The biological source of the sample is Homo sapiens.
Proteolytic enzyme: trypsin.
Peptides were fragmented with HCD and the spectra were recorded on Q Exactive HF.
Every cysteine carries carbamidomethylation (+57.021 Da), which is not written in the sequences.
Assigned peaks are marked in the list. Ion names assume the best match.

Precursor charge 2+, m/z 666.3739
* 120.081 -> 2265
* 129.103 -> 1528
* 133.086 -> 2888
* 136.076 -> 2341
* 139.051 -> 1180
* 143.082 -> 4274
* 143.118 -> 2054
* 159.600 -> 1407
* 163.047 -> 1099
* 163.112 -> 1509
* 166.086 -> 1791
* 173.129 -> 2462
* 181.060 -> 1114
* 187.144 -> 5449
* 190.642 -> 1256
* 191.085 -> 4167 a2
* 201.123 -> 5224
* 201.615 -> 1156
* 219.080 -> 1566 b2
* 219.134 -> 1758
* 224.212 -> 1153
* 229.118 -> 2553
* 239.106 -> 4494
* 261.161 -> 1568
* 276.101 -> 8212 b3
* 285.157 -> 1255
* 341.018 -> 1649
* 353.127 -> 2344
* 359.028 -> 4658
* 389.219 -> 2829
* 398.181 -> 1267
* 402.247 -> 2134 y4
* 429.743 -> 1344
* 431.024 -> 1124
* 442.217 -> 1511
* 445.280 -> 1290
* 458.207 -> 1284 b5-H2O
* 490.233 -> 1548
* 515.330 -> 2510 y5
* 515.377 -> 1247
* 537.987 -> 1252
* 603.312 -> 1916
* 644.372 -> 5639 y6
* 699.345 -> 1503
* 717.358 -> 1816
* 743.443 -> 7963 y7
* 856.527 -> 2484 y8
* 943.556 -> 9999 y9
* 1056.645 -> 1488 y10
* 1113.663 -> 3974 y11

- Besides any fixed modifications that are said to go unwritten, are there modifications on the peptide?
  No modification to report.

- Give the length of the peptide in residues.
  Length: 13 residues.

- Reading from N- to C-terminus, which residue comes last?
  Arginine (R)

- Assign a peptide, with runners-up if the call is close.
  SMGLSLVELAVGR
Match probability: 99%

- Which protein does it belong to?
  Dual specificity mitogen-activated protein kinase kinase 2 (MAP2K2, P36507), residues 252 to 264.

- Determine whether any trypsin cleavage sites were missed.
  No missed sites.

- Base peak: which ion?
  m/z 943.556 is labelled y9, which refers to the last 9 residues (SLVELAVGR), charge 1+.